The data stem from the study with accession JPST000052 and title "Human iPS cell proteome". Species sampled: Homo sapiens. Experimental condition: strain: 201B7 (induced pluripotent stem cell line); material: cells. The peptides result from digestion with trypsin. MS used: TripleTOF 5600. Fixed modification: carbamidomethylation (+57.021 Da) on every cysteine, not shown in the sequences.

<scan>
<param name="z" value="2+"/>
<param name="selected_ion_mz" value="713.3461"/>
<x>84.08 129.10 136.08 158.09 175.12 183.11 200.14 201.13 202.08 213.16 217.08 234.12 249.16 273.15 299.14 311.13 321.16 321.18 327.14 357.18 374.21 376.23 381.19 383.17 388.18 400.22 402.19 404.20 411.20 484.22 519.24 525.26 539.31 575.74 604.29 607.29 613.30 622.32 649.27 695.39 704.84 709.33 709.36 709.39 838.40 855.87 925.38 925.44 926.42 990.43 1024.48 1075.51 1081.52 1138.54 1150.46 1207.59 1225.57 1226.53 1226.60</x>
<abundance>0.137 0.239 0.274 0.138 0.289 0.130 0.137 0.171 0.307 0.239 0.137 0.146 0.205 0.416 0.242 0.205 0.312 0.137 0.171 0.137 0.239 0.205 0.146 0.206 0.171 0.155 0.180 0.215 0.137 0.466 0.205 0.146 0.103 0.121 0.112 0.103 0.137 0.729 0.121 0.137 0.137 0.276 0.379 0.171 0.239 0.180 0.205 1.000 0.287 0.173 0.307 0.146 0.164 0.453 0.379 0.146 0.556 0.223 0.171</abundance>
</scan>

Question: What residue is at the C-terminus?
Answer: Residue: lysine (K).

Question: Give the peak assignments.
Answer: imm(K-NH3) at 84.08; b2-H2O at 183.11; b2 at 201.13; internal SGG at 202.08; a5 at 374.21; b5 at 402.19; y5 at 525.26; y13-H2O++ at 604.29; y13++ at 613.30; y6 at 622.32; precursor-NH3++ at 704.84; y7 at 709.36; y8 at 838.40; y9 at 925.44; y10 at 1024.48; y11 at 1081.52; y12 at 1138.54; y13 at 1225.57

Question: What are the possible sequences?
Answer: VTSGGVSESPSGFSK
Probability: 0.99

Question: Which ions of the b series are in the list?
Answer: b2 and b5.

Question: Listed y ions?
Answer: y5, y6, y7, y8, y9, y10, y11, y12 and y13.

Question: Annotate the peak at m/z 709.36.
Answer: The signal at m/z 709.36 corresponds to y7, namely the last 7 residues (SPSGFSK), charge 1+.